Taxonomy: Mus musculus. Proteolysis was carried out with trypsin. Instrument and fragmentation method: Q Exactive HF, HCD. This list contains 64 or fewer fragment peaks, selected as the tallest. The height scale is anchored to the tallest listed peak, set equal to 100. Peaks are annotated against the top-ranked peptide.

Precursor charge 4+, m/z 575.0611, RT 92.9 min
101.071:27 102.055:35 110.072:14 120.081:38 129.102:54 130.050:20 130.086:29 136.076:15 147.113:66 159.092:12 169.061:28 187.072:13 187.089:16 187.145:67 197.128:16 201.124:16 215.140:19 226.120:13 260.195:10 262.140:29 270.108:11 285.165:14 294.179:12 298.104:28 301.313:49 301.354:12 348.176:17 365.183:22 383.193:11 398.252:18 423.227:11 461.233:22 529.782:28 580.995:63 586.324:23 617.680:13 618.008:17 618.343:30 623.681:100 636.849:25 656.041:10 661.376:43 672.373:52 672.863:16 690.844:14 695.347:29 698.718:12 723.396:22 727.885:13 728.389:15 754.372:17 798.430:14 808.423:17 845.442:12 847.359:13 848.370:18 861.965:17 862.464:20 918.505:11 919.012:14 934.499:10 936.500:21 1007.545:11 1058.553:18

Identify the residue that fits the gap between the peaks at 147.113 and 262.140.
The residue matching the gap of 115.027 is aspartate (D), residue mass 115.027.

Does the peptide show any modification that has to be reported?
No reportable modification.

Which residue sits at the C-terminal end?
Lysine, symbol K.

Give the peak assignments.
623.68 is y17^3; 187.15 is int TL-CO; 147.11 is y1; 581.00 is y16^3; 129.10 is y1-H2O; 672.37 is y13^2; 661.38 is y18^3; 102.06 is a1; 695.35 is b6-H2O; 130.09 is y1-NH3; 262.14 is y2; 529.78 is y10^2; 298.10 is b3-H2O; 169.06 is b2-H2O; 101.07 is Imm-Q; 636.85 is y12^2; 586.32 is y11^2; 723.40 is y20^3; 461.23 is y5; 215.14 is int TL; 1058.55 is y10; 398.25 is int LQR; 348.18 is b6-H2O^2; 808.42 is b7-H2O; 197.13 is int TL-H2O; 728.39 is y14-NH3^2 M+1; 285.17 is int QR; 727.89 is y14-NH3^2; 187.07 is b2; 845.44 is y8; 423.23 is y8^2

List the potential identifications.
EGELQRLQATLNVLRDGAADK (secure)

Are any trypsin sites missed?
2 altogether: after R6 and R15.